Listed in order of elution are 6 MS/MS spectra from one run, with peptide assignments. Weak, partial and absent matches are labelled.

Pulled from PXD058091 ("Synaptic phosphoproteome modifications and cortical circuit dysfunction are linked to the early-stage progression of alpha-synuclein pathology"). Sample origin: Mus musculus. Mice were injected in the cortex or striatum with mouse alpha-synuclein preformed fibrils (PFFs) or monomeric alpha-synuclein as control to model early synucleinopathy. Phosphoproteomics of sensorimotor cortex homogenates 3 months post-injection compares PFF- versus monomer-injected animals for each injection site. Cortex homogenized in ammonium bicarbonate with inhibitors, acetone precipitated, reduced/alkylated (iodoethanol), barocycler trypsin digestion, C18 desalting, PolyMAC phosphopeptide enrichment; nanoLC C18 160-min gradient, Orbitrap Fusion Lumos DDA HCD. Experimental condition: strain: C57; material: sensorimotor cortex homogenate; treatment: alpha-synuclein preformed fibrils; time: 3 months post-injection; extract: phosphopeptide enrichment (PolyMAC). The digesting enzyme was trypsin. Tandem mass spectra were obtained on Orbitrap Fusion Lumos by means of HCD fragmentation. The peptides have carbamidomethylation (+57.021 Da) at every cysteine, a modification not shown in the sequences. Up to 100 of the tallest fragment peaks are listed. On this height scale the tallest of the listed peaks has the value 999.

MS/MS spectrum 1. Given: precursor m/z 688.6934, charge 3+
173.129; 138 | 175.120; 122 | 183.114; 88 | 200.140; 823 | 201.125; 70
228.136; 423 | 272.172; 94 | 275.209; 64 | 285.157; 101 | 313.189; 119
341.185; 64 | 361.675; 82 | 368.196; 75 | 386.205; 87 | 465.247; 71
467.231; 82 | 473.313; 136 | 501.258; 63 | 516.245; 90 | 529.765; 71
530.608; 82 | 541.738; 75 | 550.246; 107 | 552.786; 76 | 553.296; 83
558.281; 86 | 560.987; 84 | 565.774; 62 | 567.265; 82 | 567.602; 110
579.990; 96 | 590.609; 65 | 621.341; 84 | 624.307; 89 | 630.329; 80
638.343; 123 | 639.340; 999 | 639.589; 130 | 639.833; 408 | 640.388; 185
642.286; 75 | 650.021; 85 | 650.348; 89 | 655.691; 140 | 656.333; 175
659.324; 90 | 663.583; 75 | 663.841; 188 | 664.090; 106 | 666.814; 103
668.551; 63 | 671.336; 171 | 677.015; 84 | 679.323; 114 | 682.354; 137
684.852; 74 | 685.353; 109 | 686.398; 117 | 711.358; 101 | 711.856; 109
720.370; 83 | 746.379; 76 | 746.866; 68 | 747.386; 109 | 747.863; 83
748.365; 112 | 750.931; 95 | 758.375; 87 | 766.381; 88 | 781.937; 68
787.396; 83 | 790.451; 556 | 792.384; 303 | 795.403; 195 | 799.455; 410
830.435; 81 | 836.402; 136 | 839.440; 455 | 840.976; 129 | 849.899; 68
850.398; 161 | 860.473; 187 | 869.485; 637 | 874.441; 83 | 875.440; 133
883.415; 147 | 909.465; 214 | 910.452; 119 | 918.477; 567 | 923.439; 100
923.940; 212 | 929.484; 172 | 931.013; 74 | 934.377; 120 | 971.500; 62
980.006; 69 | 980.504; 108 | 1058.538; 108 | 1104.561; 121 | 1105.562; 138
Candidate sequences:
1) NLGTPTSSTPRPSIT(+79.97)PTKK via the M+1 peak 45%
2) NLGTPTSSTPRPS(+79.97)ITPTKK via the M+1 peak 20%
3) NLGTPTSST(+79.97)PRPSITPTKK via the M+1 peak 10%
4) NLGTPTSS(+79.97)TPRPSITPTKK via the M+1 peak 5%
Localization is not certain.
Peak labels (first sequence): 200.140 [a2], 228.136 [b2], 275.209 [y2], 285.157 [b3], 368.196 [b4-H2O], 386.205 [b4], 465.247 [b5-H2O], 473.313 [y4], 639.833 [b13-H2O^2], 650.348 [y18^3], 655.691 [prec-H3PO4^3], 671.336 [b7], 682.354 [prec-H2O^3], 758.375 [b8], 790.451 [y15-H3PO4^2], 830.435 [y15-H2O^2], 839.440 [y15^2], 840.976 [y16-H3PO4^2], 869.485 [y17-H3PO4^2], 909.465 [y17-H2O^2], 918.477 [y17^2]

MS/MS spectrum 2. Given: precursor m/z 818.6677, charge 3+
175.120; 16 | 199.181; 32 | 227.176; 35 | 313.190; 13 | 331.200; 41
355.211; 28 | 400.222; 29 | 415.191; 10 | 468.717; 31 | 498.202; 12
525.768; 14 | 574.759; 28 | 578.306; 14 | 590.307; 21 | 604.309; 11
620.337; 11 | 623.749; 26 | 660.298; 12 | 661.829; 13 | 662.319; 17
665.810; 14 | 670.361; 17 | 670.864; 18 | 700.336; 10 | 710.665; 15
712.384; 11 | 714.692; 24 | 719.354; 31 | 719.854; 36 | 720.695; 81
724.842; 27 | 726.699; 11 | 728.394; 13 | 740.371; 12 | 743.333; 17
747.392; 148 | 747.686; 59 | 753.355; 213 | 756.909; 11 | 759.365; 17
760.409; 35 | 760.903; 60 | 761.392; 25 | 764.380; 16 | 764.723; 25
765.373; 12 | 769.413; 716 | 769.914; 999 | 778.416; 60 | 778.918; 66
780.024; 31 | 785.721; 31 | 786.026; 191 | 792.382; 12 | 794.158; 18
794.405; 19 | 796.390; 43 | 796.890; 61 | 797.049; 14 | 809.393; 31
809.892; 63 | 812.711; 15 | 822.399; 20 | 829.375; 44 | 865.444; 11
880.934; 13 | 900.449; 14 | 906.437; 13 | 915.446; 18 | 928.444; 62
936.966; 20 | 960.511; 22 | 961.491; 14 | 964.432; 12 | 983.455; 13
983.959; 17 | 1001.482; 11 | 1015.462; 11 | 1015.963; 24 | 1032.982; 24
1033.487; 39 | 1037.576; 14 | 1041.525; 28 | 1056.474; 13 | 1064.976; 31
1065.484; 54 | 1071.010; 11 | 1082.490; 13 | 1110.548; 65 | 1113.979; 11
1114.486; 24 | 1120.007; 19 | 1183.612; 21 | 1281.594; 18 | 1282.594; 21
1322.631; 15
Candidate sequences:
1) SPERTEEVLS(+79.97)PDGS(+79.97)PSKS(+79.97)PSK 55%
2) SPERTEEVLS(+79.97)PDGSPS(+79.97)KS(+79.97)PSK 35%
Localization is not certain.
Peak labels (first sequence): 313.190 [y3-H2O], 331.200 [y3], 400.222 [y4-H3PO4], 415.191 [b7^2], 468.717 [y9-H3PO4^2], 498.202 [y4], 574.759 [y11-H3PO4^2], 604.309 [b11-H3PO4^2], 623.749 [y11^2], 661.829 [b12-H3PO4^2], 700.336 [b6], 786.026 [prec-H3PO4^3], 792.382 [y7-H2O], 829.375 [b7], 900.449 [a8], 928.444 [b8], 1041.525 [b9], 1110.548 [b10-H3PO4], 1322.631 [b12-H3PO4]

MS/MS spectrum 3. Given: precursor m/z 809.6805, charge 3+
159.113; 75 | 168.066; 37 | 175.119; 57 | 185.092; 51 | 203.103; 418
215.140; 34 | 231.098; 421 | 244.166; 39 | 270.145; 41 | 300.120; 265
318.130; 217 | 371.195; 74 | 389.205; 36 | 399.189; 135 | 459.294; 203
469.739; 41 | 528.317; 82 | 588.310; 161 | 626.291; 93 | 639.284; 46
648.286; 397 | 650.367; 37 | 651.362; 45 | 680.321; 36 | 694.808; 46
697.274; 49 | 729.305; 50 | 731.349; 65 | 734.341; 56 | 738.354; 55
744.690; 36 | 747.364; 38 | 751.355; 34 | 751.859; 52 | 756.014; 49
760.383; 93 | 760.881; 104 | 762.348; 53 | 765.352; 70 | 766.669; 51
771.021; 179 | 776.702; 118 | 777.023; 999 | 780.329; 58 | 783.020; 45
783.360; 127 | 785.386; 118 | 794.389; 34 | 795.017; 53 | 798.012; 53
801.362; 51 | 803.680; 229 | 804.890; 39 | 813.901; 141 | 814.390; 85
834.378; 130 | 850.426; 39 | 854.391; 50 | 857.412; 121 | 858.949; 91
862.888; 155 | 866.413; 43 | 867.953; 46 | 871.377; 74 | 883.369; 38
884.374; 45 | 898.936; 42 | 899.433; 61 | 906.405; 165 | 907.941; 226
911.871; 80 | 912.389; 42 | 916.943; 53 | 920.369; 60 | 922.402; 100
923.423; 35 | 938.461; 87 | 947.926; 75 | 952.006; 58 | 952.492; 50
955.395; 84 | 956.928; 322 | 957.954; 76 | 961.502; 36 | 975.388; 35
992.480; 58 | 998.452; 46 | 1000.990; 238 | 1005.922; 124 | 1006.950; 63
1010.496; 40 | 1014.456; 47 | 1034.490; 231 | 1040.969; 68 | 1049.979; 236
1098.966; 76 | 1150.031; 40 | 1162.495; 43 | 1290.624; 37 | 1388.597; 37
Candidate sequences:
1) TESVTSGPLS(+79.97)PEGS(+79.97)PSKS(+79.97)PSKK 95%
Error: +5.8 ppm | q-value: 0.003
Peak labels: 185.092 [int PS], 203.103 [a2], 231.098 [b2], 300.120 [b3-H2O], 318.130 [b3], 399.189 [b4-H2O], 459.294 [y4], 469.739 [y8^2], 528.317 [y5-H3PO4], 626.291 [y5], 694.808 [y12^2], 729.305 [y13-H3PO4^2], 777.023 [prec-H3PO4^3], 803.680 [prec-H2O^3], 834.378 [y15-H3PO4^2], 862.888 [y16-H3PO4^2], 883.369 [y15^2], 906.405 [y17-H3PO4^2], 911.871 [y16^2], 938.461 [y8], 955.395 [y17^2], 956.928 [y18-H3PO4^2], 1005.922 [y18^2], 1049.979 [y20-H3PO4^2], 1098.966 [y20^2], 1162.495 [y10], 1290.624 [y12-H3PO4], 1388.597 [y12]

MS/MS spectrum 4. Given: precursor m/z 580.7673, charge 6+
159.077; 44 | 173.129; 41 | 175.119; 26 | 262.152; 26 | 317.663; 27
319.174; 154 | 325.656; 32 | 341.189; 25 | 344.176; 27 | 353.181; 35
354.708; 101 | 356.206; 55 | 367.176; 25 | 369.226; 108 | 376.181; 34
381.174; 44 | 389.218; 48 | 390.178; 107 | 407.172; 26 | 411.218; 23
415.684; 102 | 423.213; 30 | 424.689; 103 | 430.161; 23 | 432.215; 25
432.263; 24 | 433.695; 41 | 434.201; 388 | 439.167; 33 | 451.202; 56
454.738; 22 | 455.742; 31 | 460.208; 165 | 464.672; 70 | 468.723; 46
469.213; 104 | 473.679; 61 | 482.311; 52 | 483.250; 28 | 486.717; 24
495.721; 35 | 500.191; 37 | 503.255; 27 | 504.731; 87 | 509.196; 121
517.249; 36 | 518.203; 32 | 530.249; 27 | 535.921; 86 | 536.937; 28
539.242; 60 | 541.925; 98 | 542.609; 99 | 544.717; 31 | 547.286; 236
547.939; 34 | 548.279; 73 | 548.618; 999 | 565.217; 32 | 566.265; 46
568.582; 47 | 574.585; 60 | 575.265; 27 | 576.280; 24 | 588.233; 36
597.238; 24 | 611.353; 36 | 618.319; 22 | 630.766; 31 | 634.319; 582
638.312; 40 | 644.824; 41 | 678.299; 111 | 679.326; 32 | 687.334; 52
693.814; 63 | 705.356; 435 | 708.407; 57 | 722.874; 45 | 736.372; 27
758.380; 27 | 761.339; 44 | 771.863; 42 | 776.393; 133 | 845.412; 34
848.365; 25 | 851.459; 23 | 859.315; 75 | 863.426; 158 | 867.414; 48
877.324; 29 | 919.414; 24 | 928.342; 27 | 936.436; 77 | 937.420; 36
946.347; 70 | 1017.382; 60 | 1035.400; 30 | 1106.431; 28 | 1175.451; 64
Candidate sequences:
1) VFM(+15.99)N(+0.98)CAGFLKIDTASLGDSTDSY(+79.97)IEVLDGSR via the M+1 peak 40%
2) VFM(+15.99)NCAGFLKIDTASLGDSTDSY(+79.97)IEVLDGSR via the M+2 peak 15%
3) VFM(+15.99)NCAGFLKIDTASLGDSTDS(+79.97)YIEVLDGSR via the M+2 peak 5%
Peak labels (first sequence): 175.119 [y1], 262.152 [y2], 319.174 [y3], 434.201 [y4], 547.286 [y5], 566.265 [y9^2], 758.380 [y7-NH3], 761.339 [y13^2]

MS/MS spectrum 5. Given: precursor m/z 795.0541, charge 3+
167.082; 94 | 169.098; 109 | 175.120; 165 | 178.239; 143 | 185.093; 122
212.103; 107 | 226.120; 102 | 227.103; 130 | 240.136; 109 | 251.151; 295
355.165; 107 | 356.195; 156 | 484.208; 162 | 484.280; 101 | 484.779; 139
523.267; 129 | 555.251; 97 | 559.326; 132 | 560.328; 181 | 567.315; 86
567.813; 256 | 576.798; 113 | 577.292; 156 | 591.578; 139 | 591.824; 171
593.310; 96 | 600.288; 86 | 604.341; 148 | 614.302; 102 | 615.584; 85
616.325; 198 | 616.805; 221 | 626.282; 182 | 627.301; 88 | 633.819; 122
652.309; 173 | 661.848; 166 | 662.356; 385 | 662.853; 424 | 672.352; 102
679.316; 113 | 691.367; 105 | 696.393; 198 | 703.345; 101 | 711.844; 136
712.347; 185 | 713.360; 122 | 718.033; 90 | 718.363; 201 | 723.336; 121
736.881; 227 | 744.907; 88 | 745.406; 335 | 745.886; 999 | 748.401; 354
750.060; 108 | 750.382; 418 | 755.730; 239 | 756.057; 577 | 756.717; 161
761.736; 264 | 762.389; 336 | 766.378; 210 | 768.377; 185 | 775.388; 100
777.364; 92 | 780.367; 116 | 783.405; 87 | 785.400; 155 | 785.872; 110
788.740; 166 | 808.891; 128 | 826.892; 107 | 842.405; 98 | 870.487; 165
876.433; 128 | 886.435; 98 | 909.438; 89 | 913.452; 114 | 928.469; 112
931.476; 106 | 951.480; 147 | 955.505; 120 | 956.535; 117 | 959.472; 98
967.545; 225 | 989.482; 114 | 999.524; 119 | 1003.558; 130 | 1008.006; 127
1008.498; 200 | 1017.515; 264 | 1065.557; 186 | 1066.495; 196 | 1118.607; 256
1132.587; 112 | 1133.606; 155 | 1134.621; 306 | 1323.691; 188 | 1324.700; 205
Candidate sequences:
1) IHDLREQLM(+15.99)NSS(+79.97)LGSGTASLR via the M+2 peak 50%
2) IHDLREQLM(+15.99)NS(+79.97)SLGSGTASLR via the M+2 peak 35%
Localization is not certain.
Peak labels (first sequence): 175.120 [y1], 240.136 [b4^2], 251.151 [b2], 576.798 [b9^2], 604.341 [y6], 633.819 [b10^2], 691.367 [y7], 711.844 [b12-H3PO4^2], 712.347 [b12-H3PO4^2 isotope], 748.401 [y8], 761.736 [prec-H3PO4^3], 768.377 [b13-H3PO4^2], 1008.498 [y18^2], 1017.515 [y11-H3PO4]

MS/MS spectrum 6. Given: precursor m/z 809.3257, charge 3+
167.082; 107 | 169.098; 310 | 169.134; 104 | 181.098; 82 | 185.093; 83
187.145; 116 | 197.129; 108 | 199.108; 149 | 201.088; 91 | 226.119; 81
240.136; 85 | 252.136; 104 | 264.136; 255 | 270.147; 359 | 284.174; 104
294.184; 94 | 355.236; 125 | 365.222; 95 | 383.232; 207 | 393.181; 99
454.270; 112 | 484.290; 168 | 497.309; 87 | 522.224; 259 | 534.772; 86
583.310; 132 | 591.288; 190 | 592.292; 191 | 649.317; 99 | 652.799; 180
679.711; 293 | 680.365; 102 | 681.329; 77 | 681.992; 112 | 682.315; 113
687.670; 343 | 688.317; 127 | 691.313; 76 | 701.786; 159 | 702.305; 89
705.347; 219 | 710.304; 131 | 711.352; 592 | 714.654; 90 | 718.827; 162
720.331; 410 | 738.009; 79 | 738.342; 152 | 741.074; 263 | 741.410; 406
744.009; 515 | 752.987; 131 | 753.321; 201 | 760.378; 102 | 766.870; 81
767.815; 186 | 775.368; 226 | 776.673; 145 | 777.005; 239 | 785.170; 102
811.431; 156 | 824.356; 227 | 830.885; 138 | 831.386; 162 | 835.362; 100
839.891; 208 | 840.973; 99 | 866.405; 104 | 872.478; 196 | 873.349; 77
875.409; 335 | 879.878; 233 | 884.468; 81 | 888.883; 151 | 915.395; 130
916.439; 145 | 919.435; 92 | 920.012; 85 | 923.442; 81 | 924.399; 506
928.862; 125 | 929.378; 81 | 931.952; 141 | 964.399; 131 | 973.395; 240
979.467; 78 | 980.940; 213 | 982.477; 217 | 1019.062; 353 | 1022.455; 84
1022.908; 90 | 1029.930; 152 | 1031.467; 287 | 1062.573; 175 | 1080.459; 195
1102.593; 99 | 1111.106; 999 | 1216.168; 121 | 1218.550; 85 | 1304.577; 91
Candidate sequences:
1) APTLAELDS(+79.97)S(+79.97)DS(+79.97)EEEKSLHK 95%
Error: +7.3 ppm | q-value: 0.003
Peak labels: 169.098 [b2], 252.136 [b3-H2O], 270.147 [b3], 284.174 [y2], 355.236 [a4], 365.222 [b4-H2O], 383.232 [b4], 454.270 [b5], 484.290 [y4], 534.772 [y9-H3PO4^2], 583.310 [b6], 592.292 [y10-H3PO4^2], 776.673 [prec-H3PO4^3], 777.005 [prec-H3PO4^3 isotope], 811.431 [b8], 873.349 [y14-H3PO4^2], 973.395 [y16-H3PO4^2], 982.477 [y8-NH3], 1022.908 [b18-H3PO4^2], 1029.930 [y17-H3PO4^2], 1080.459 [y18-H3PO4^2]